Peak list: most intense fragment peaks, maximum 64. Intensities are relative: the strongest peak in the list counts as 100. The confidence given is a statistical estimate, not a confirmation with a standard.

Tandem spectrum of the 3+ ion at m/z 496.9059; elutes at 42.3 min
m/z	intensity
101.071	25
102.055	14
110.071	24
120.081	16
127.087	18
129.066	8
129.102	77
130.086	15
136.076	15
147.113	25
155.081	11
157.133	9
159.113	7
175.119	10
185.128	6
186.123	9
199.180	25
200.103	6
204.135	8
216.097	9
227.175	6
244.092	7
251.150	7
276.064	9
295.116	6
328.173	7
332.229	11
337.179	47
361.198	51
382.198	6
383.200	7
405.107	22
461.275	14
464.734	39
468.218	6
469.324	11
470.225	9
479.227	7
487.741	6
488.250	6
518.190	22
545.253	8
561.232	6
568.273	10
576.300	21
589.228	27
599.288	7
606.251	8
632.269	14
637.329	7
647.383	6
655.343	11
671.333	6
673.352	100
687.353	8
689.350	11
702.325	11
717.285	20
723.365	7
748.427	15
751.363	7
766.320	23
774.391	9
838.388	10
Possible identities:
- C[Carbamidomethyl]DELAQVPN[Deamidated]EKGK [98%]
Intensity explained: 50%
Backbone bonds with an ion: 11 of 12
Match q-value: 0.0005
Observed mass: 1487.696 Da
Order taken from the database: C1-D2
Assigned peaks:
101.071	25	imm. Q
102.055	14	imm. E
110.071	24	n/a
120.081	16	n/a
127.087	18	n/a
129.066	8	n/a
129.102	77	y(1)-H2O
130.086	15	y(1)-NH3
136.076	15	n/a
147.113	25	y(1)
155.081	11	n/a
157.133	9	n/a
159.113	7	n/a
175.119	10	n/a
185.128	6	n/a
186.123	9	y(2)-H2O
199.180	25	n/a
200.103	6	n/a
204.135	8	y(2)
216.097	9	n/a
227.175	6	n/a
244.092	7	n/a
251.150	7	n/a
276.064	9	b(2)
295.116	6	n/a
328.173	7	y(6)-H2O^2
332.229	11	y(3)
337.179	47	y(6)^2
361.198	51	n/a
382.198	6	n/a
383.200	7	n/a
405.107	22	b(3)
461.275	14	y(4)
464.734	39	n/a
468.218	6	n/a
469.324	11	n/a
470.225	9	internal-PN[Deamidated]EK
479.227	7	n/a
487.741	6	n/a
488.250	6	n/a
518.190	22	b(4)
545.253	8	n/a
561.232	6	a(5)
568.273	10	n/a
576.300	21	y(5)
589.228	27	b(5)
599.288	7	n/a
606.251	8	n/a
632.269	14	n/a
637.329	7	n/a
647.383	6	n/a
655.343	11	y(6)-H2O
671.333	6	n/a
673.352	100	y(6)
687.353	8	n/a
689.350	11	n/a
702.325	11	n/a
717.285	20	b(6)
723.365	7	n/a
748.427	15	n/a
751.363	7	n/a
766.320	23	n/a
774.391	9	n/a
838.388	10	n/a

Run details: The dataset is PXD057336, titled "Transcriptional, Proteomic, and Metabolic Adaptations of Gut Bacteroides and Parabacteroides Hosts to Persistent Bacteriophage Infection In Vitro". Enzyme used for proteolysis: trypsin. The peptide ions were fragmented by HCD; the mass spectrometer was Orbitrap Exploris 480.